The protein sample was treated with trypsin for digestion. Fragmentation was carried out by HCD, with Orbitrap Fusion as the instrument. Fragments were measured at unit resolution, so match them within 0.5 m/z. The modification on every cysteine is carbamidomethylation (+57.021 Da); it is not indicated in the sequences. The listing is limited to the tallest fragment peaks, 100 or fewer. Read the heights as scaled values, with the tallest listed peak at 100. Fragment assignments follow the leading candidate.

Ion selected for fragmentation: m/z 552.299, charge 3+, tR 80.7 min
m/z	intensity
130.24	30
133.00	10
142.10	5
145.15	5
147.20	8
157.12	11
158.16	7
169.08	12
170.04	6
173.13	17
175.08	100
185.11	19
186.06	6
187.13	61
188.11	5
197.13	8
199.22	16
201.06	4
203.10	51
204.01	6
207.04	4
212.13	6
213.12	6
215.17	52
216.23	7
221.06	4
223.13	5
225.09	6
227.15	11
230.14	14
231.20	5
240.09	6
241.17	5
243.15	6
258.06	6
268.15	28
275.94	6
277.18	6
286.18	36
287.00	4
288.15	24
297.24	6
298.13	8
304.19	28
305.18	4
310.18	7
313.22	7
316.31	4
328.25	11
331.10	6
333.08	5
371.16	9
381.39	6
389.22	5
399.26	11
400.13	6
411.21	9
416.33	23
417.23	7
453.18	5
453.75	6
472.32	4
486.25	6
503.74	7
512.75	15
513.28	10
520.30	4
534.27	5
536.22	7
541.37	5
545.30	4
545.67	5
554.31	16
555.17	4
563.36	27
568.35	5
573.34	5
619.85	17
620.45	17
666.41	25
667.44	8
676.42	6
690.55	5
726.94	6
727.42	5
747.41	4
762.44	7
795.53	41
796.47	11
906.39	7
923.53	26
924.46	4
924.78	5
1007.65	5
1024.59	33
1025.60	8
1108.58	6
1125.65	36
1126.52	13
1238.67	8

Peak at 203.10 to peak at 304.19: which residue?
The difference is 101.09, which corresponds to threonine (T), residue mass 101.05.

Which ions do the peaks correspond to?
- y1-H2O, 157.12
- y1 or a2, 175.08
- b2-H2O, 185.11
- b2, 203.10
- b3-H2O, 286.18
- y2, 288.15
- b3, 304.19
- b4-H2O or y3-NH3, 399.26
- y3, 416.33
- y8++, 512.75
- y9-H2O++, 554.31
- y9++, 563.36
- y10++, 619.85
- y5, 666.41
- y11++, 676.42
- y12++, 726.94
- y13++, 762.44
- y6, 795.53
- y6 iso1, 796.47
- y7, 923.53
- y7 iso1, 924.46
- y8, 1024.59
- y8 iso1, 1025.60
- y9, 1125.65
- y9 iso1, 1126.52
- y10, 1238.67

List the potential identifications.
MATLLTTQELHQLR
Confidence: 99%
Lower-ranked matches: -

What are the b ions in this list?
b2 and b3.

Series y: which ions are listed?
y2, y3, y5, y6, y7, y8, y9, y10, y11, y12 and y13.